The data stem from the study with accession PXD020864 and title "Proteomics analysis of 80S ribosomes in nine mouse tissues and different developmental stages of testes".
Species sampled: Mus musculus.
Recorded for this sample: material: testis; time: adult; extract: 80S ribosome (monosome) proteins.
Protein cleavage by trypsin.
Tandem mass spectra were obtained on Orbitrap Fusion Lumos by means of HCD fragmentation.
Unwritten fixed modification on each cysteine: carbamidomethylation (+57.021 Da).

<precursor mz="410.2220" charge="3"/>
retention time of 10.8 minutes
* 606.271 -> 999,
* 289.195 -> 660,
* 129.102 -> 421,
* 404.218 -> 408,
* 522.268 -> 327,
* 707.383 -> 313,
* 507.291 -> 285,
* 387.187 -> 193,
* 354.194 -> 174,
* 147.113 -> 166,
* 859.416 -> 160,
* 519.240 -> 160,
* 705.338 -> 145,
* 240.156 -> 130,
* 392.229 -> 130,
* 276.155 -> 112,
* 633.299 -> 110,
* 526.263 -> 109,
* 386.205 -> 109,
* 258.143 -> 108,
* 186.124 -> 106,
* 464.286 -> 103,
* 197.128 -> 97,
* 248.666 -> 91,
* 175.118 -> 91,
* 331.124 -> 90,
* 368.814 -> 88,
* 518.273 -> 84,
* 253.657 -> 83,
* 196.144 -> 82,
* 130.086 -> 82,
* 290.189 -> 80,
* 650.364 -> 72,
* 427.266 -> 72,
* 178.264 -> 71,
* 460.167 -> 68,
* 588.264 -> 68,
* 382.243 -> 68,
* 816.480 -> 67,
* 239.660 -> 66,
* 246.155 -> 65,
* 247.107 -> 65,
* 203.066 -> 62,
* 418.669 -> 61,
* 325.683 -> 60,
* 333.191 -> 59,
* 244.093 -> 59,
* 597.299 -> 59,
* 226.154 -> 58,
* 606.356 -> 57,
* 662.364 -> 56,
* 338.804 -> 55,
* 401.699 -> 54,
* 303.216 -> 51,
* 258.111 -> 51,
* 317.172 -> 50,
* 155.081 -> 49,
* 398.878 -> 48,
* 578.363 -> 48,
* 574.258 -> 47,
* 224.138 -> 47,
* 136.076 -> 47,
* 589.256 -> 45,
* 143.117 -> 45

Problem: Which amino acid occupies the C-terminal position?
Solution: Residue: lysine (K).

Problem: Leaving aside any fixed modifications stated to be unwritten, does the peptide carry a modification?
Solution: The answer is no.

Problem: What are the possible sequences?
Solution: QLKGPVSDQEK
Estimated probability: 99%

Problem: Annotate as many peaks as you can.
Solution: 129.102: y1-H2O | 130.086: y1-NH3 | 147.113: y1 | 155.081: internal GP | 186.124: internal KG | 197.128: internal PV | 203.066: internal SD | 224.138: b2-H2O | 244.093: internal DQ | 253.657: b5-H2O(2+) | 258.143: y2-H2O | 276.155: y2 | 331.124: internal SDQ | 382.243: internal KGPV | 386.205: y3-H2O | 387.187: y3-NH3 | 401.699: y7(2+) | 427.266: b4 | 460.167: internal SDQE | 507.291: b5-NH3 | 519.240: y4 | 588.264: y5-H2O | 606.271: y5 | 606.356: b6-NH3 | 705.338: y6 | 859.416: y8

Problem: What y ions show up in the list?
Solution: y1, y2, y4, y5, y6, y7 and y8.

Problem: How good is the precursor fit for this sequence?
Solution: Against the calculated m/z of 410.2226, the error is -1.4 ppm.

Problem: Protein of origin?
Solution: Diazepam-binding inhibitor-like 5 (Dbil5, O09035), residues 15 to 25.